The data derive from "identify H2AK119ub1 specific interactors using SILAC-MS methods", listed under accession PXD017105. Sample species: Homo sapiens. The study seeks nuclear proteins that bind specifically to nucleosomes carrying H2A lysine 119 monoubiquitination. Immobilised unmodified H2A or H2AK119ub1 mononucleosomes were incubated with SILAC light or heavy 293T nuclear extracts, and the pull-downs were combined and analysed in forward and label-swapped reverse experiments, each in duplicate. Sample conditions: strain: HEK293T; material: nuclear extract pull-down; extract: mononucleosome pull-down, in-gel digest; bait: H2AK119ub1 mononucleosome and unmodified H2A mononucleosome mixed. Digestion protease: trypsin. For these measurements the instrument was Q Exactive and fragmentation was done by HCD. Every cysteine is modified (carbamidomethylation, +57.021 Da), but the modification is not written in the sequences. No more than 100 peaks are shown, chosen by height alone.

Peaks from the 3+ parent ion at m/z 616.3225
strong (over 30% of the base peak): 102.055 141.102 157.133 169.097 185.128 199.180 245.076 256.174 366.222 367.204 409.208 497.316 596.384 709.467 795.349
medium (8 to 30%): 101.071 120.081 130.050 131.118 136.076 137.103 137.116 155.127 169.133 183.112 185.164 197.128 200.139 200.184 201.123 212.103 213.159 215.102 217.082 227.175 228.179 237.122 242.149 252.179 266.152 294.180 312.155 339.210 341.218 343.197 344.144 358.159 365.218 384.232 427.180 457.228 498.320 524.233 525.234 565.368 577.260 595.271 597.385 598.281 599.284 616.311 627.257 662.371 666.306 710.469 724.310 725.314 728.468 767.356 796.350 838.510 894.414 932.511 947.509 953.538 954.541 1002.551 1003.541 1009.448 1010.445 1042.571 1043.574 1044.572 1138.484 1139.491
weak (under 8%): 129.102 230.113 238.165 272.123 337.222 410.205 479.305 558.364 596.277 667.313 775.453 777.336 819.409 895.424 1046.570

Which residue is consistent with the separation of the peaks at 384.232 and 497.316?
The gap comes to 113.084. The residue that fits is leucine or isoleucine (L/I), residue mass 113.084.

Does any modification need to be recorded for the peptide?
Yes, record a heavy SILAC label on K17.

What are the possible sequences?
{"APPVDDAEVDELVLQTK(+8)": 0.98}

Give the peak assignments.
101.071 -> Q immonium; 102.055 -> E immonium; 137.116 -> y1-H2O; 141.102 -> a2; 155.127 -> y1; 169.097 -> b2; 238.165 -> y2-H2O; 256.174 -> y2; 266.152 -> b3; 294.180 -> internal PPV; 312.155 -> internal PVD; 337.222 -> a4; 341.218 -> internal VLQ; 343.197 -> internal LQT; 344.144 -> internal EVD; 358.159 -> internal DEL; 365.218 -> b4; 366.222 -> y3-H2O; 367.204 -> y3-NH3; 384.232 -> y3; 409.208 -> internal PPVD; 427.180 -> internal PVDD; 457.228 -> internal VDEL; 479.305 -> y4-H2O; 497.316 -> y4; 498.320 -> y4 isotope; 524.233 -> internal PPVDD; 525.234 -> internal PPVDD isotope; 577.260 -> b6-H2O; 595.271 -> b6; 596.277 -> b6 isotope; 596.384 -> y5; 597.385 -> y5 isotope; 627.257 -> internal PVDDAE; 666.306 -> b7; 667.313 -> b7 isotope; 709.467 -> y6; 710.469 -> y6 isotope; 767.356 -> a8; 777.336 -> b8-H2O; 795.349 -> b8; 796.350 -> b8 isotope; 838.510 -> y7; 894.414 -> b9; 895.424 -> b9 isotope; 953.538 -> y8; 954.541 -> y8 isotope; 1009.448 -> b10; 1010.445 -> b10 isotope; 1138.484 -> b11; 1139.491 -> b11 isotope

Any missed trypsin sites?
It has none.

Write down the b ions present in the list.
b2, b3, b4, b6, b7, b8, b9, b10 and b11.

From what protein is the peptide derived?
Tyrosine-protein kinase BAZ1B (BAZ1B, Q9UIG0), residues 1319 to 1335.

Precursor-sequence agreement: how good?
Computed m/z 616.3223, giving +0.3 ppm error.